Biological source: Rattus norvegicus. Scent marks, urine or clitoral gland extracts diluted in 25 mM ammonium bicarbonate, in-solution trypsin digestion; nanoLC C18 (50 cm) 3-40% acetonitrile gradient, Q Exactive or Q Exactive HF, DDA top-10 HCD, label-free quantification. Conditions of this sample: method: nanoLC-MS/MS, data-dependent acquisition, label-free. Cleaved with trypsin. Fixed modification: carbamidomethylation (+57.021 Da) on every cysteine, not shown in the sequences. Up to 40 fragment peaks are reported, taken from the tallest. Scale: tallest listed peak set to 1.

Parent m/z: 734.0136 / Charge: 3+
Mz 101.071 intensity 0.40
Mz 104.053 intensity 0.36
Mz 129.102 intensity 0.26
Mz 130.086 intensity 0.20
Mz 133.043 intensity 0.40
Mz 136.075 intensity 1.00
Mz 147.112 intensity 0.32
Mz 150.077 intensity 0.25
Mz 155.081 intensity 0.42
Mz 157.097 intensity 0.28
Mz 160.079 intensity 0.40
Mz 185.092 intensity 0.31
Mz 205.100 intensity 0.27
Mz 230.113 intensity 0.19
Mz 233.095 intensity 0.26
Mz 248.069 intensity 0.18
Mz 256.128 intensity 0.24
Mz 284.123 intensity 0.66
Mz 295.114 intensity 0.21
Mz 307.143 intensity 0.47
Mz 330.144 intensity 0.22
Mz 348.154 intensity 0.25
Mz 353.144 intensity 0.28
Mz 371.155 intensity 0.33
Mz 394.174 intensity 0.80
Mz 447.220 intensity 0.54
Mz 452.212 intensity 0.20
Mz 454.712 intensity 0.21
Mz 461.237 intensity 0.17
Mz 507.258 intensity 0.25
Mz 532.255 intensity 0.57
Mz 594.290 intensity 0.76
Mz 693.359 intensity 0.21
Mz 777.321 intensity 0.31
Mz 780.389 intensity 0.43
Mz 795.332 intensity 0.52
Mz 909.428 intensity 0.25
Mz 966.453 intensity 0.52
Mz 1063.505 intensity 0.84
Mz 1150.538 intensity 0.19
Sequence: MTQSPSYLAASPGESVSISCK
Match probability: 99%
Modifications: only the fixed ones
Theoretical neutral mass: 2199.0188 Da
Precursor mass error: +0.1 ppm
Bonds covered: 13 of 20
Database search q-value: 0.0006
Residues whose order the peaks leave open: M1-T2, Q3-Y7, L8-A10
Peak assignments: y_1 +K 147.112, y_2 +C 307.143, y_3 +S 394.174, y_4 +I 507.258, y_5 +S 594.290, y_6 +V 693.359, y_7 +S 780.389, y_8 +E 909.428, y_9 +G 966.453, y_10 +P 1063.505, y_10(2+) 532.255, y_11 +S 1150.538, b_2 +MT 233.095, b_7 795.332, y_1-H2O 129.102, y_1-NH3 130.086, b_7-H2O 777.321, a_2 205.100, PG internal 155.081, SP-CO internal 157.097, SP internal 185.092, TQ internal 230.113, SC internal 248.069, ASP internal 256.128, PGE internal 284.123, PSY-H2O internal 330.144, PSY internal 348.154, SPGE internal 371.155, PSYL internal 461.237, imm. Q 101.071, imm. M 104.053, imm. C(cam) 133.043, imm. Y 136.075